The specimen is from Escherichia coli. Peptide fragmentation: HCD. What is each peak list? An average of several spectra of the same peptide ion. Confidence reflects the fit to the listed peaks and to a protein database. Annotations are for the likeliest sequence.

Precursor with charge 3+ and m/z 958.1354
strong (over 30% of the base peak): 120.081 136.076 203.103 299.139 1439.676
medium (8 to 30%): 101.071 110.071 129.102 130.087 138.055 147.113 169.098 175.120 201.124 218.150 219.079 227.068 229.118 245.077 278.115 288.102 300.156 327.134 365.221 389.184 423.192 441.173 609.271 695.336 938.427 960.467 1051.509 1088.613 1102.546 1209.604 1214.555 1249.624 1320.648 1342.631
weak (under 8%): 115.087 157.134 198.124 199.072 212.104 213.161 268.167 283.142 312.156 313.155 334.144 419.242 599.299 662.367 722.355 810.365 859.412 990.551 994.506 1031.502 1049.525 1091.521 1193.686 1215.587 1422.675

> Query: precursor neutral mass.
(m/z − 1.00728) × 3 = 2871.384 Da.

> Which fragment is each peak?
y2 (203.103); y8 (810.365); y9 (938.427); y10 (1051.509); y11 (1214.555); y12 (1342.631); y13 (1439.676); b2 (327.134); b3 (441.173); b5 (609.271); b6 (722.355); b7 (859.412); b8 (960.467); b9 (1031.502); b10 (1102.546); b11 (1249.624); b12 (1320.648); y3-H2O (313.155); y13-NH3 (1422.675); b19-H2O++ (1091.521); a2 (299.139); internal-PA (169.098); internal-NP (212.104); internal-YN (278.115); internal-NPA (283.142); internal-PQY (389.184); internal-PAIH (419.242); immonium Q (101.071); immonium H (110.071); immonium F (120.081); immonium Y (136.076)

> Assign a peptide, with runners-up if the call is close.
YYNPAIHTAAFALPQYLQDALASQPS with a sodium ion in place of a proton (+21.982 Da) (unlocalised) [firm]

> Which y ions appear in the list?
y2, y8, y9, y10, y11, y12 and y13.

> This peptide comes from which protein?
Polyamine aminopropyltransferase (speE, P09158), residues 263 to 288.